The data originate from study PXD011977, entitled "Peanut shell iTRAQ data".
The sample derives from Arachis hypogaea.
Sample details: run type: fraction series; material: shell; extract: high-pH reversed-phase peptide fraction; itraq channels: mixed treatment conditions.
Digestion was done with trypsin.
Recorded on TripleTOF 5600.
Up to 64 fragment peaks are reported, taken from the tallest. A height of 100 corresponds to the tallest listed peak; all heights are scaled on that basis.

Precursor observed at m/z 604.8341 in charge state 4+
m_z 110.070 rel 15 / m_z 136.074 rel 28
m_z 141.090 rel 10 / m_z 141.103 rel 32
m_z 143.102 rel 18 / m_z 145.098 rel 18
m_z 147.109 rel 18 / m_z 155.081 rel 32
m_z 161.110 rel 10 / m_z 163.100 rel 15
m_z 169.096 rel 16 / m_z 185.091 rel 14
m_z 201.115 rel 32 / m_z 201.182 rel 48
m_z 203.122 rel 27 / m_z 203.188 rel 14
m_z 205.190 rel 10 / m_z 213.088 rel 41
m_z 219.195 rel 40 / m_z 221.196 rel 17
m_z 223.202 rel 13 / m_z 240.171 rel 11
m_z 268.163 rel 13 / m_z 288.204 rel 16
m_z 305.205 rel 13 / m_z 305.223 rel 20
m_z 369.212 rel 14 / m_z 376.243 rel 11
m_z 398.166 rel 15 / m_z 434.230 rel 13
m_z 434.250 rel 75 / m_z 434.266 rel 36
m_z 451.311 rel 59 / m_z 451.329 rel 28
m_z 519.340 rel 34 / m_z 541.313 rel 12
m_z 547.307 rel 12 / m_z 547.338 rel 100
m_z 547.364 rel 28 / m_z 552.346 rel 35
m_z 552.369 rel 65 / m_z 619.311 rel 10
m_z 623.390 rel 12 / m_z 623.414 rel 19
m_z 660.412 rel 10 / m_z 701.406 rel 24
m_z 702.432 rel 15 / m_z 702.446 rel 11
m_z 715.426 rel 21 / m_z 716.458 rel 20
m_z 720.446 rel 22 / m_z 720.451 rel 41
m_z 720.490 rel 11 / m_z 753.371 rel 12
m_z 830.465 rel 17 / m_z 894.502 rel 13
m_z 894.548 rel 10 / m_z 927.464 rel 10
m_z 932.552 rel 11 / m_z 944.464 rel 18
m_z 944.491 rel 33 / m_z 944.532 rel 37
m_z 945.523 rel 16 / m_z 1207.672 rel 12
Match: [iTRAQ8plex]-ELPAN[Deamidated]NPGLTATPDPATK[iTRAQ8plex]
Estimated confidence: 80%
Competing matches: [iTRAQ8plex]-ELPANN[Deamidated]PGLTATPDPATK[iTRAQ8plex] (prob. 20%)
Measured neutral mass: 2415.307 Da
Fragment annotation (best match): PGL internal = 268.163, PGLT internal = 369.212, PAN[Deamidated]N internal = 398.166, b1 = 434.250, y1 = 451.311, a2 = 519.340, b2 = 547.338, y2 = 552.369, y3 = 623.414, y4-H2O = 702.446, b4 = 715.426, y4 = 720.451, b5 = 830.465, b6-NH3 = 927.464, y6 = 932.552, b6 = 944.491